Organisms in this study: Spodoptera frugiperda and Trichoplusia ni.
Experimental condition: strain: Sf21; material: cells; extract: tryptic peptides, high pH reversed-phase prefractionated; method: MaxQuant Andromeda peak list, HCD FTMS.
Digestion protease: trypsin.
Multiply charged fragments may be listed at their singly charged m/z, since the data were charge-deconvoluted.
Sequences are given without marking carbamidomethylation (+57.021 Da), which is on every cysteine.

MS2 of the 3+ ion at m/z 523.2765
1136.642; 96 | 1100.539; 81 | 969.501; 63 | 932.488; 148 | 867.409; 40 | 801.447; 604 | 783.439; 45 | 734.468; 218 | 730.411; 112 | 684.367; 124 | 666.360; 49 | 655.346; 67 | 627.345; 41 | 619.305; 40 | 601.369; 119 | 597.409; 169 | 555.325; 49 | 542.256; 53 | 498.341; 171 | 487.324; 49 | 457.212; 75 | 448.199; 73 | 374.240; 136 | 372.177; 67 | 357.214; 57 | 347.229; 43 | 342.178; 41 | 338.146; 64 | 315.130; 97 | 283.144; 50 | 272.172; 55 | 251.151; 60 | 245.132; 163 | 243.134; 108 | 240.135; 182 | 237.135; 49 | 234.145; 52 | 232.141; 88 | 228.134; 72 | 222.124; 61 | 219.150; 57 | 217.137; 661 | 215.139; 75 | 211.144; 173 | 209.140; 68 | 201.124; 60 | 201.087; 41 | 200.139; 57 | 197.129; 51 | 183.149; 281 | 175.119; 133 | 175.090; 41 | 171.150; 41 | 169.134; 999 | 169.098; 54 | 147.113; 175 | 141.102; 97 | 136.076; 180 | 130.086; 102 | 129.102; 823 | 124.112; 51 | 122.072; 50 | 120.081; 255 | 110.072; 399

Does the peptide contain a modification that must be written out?
No, there is none to report.

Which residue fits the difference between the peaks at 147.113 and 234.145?
Gap 87.032: serine (S), residue mass 87.032.

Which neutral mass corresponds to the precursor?
First m/z − 1.00728, then × 3: 1566.808 Da.

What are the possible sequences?
1. EKPLMDAVEAHLSK 99%

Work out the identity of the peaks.
y1 (147.113) | y2 (234.145) | y3 (347.229) | y5 (555.325) | y6 (684.367) | y7 (783.439) | y9 (969.501) | y10 (1100.539) | y1-H2O (129.102) | y1-NH3 (130.086) | y6-H2O (666.360) | y10-NH3²⁺ (542.256) | b2-H2O (240.135) | b3-H2O²⁺ (169.098) | H immonium (110.072)